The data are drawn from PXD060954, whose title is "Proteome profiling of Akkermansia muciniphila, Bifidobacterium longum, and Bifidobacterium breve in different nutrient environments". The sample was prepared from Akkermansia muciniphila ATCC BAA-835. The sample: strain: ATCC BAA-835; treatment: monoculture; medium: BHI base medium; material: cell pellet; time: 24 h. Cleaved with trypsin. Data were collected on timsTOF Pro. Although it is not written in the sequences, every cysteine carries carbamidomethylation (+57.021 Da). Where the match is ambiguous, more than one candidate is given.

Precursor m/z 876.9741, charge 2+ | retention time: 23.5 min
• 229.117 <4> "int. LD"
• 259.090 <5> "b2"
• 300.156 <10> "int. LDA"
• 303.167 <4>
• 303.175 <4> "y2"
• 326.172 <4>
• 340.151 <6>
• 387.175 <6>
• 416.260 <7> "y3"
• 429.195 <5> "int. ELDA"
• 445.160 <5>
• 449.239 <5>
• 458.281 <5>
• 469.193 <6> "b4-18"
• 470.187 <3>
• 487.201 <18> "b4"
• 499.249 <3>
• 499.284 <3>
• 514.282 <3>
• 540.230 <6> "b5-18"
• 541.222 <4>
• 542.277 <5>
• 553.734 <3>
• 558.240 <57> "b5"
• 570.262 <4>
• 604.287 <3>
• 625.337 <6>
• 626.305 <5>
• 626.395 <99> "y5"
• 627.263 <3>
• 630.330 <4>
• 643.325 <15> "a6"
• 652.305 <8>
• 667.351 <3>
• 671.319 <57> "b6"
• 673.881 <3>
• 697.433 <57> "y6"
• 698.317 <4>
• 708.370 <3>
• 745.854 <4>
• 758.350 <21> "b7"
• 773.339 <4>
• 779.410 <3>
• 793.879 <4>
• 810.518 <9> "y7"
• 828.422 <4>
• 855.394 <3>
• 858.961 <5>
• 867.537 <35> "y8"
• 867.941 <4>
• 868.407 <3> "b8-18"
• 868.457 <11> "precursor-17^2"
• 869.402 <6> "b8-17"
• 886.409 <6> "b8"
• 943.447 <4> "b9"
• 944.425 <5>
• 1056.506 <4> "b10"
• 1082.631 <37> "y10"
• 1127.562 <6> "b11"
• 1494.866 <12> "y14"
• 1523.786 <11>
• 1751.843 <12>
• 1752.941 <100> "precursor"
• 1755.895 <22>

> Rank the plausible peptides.
  EELDAISQGLAPLLQR - 0.99

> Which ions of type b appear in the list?
b2, b4, b5, b6, b7, b8, b9, b10 and b11.

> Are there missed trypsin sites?
None.

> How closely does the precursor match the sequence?
The theoretical value, m/z 876.9782, yields a relative error of -4.6 ppm.

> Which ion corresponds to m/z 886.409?
The ion observed at m/z 886.409 is b8. It represents the first 8 residues (EELDAISQ), charge 1+.